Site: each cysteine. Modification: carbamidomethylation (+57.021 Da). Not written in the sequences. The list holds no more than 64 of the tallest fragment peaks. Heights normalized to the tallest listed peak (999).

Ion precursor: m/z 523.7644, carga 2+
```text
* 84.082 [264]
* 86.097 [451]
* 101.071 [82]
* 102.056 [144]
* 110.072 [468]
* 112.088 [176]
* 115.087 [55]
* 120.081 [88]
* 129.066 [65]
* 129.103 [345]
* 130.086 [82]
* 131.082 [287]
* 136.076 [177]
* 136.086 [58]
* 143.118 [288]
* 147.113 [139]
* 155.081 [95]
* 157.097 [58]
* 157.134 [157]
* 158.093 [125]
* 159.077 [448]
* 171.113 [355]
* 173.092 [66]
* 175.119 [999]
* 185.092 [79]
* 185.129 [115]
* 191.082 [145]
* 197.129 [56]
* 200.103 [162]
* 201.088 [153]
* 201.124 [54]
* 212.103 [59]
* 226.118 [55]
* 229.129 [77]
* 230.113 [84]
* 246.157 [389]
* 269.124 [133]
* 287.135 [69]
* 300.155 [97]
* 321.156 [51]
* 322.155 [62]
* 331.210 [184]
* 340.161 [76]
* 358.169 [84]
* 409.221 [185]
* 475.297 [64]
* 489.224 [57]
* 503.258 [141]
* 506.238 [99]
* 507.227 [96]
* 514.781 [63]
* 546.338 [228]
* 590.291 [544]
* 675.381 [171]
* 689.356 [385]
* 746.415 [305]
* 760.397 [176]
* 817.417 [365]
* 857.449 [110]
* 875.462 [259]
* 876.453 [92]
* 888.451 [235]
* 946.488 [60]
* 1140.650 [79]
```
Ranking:
- SAAGAVSGDVGR (confidence 99%)
Modifications: none
Molecular formula: C41H71N15O17
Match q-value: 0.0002
Taxon: Streptomyces rimosus
Neutral mass: 1045.514 Da
What each peak is: immonium R-NH3 112.088, a2 131.082, y1-NH3 158.093, b2 159.077, y1 175.119, int AAG 200.103, b3-H2O 212.103, b3 230.113, b4-H2O 269.124, b4 287.135, y3 331.210, b5-H2O 340.161, b5 358.169, y5 503.258, y6 590.291, y7 689.356, y8 760.397, y9 817.417, y10 888.451

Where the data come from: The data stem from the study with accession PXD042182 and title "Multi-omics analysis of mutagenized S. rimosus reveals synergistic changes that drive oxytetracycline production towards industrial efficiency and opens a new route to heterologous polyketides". Sample: Streptomyces rimosus subsp. rimosus. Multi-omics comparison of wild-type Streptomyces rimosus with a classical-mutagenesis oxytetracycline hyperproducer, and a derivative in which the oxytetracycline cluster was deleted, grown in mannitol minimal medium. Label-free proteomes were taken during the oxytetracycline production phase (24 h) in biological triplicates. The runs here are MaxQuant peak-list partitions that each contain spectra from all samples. Sample conditions: material: cells. Enzyme used for proteolysis: trypsin. Spectra were acquired on Q Exactive HF. Fragment peaks have been charge-reduced to 1+ wherever their charge could be determined.